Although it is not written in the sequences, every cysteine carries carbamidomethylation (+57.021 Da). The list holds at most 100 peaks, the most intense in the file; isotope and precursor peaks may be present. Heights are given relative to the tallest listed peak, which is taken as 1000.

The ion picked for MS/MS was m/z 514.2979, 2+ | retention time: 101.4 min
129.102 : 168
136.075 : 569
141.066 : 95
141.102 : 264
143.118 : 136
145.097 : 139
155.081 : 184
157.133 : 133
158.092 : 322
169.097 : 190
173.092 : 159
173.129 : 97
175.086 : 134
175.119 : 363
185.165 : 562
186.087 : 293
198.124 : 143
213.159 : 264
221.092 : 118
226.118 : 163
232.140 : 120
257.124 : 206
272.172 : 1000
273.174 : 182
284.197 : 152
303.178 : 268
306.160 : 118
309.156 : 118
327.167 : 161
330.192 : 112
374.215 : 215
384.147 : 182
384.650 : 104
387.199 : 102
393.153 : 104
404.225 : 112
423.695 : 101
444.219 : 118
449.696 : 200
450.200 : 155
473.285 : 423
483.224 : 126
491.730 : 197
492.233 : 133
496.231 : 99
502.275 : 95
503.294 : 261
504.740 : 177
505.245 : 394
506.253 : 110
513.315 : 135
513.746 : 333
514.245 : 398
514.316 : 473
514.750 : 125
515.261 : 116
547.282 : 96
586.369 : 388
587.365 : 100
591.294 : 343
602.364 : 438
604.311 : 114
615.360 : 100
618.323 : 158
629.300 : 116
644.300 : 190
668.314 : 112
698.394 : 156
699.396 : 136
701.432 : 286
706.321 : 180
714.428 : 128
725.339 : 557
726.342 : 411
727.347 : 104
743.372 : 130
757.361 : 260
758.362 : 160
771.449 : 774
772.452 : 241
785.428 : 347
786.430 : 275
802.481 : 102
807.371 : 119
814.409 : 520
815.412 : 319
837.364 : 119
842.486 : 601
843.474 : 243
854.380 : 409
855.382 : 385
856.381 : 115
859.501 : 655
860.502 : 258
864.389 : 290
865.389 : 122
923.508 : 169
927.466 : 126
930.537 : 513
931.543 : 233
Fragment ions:
a2	141.102
y1-NH3	158.092
b2	169.097
y1	175.119
a3	198.124
b3	226.118
b4-H2O	309.156
b4	327.167
y4-NH3	387.199
y4	404.225
y5	503.294
y6	602.364
y7	701.432
y8	802.481
y9	859.501
y9 isotope	860.502
y10	930.537
y10 isotope	931.543
Best match: PAGTVVVAGTR, high
Chemical formula: C44H78N14O14; Matched intensity: 20%; Bond coverage: 8 of 10; Protein: Probable alcohol dehydrogenase adh (adh, P9WQC3); Residues: 275-285; Order not shown by the fragments: A8-T10

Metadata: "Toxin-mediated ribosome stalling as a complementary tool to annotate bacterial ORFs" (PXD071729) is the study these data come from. Source organism: Mycobacterium tuberculosis H37Rv. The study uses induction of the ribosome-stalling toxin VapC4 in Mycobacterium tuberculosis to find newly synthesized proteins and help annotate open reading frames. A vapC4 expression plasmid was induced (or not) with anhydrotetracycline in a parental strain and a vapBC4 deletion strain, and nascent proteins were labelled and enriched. Proteins were subjected to digestion with trypsin. The instrument was Orbitrap Eclipse.